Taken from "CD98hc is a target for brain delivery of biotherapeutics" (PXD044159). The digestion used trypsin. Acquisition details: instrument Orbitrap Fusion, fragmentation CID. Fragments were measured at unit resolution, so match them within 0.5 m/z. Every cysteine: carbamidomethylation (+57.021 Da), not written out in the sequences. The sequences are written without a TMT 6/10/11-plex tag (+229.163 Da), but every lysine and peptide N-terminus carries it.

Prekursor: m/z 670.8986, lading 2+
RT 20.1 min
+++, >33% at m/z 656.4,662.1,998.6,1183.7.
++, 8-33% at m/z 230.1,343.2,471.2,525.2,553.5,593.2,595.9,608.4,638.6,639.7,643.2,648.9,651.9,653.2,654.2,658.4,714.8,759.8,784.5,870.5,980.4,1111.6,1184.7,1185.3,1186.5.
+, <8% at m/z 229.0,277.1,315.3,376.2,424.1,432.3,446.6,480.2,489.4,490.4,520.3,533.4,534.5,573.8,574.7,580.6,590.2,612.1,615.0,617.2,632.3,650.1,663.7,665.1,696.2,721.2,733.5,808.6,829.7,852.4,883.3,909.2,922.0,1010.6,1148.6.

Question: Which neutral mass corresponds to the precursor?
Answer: That works out to 1339.783 Da: (m/z − 1.00728) × 2.

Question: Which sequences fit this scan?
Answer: IQHTVTASVR (confident)

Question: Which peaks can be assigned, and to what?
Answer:
* 432.3 = y4+
* 533.4 = y5+
* 632.3 = y6+
* 733.5 = y7+
* 870.5 = y8+
* 998.6 = y9+
* 343.2 = b1+
* 471.2 = b2+
* 608.4 = b3+
* 808.6 = b5+
* 980.4 = b7+
* 852.4 = y8-H2O+
* 1148.6 = b9-H2O+
* 315.3 = a1+
* 662.1 = prec-H2O++

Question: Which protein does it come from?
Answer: von Willebrand factor (VWF, P04275), residues 482 to 491.

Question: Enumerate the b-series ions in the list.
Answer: b1, b2, b3, b5 and b7.

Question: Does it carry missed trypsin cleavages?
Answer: No missed cleavages.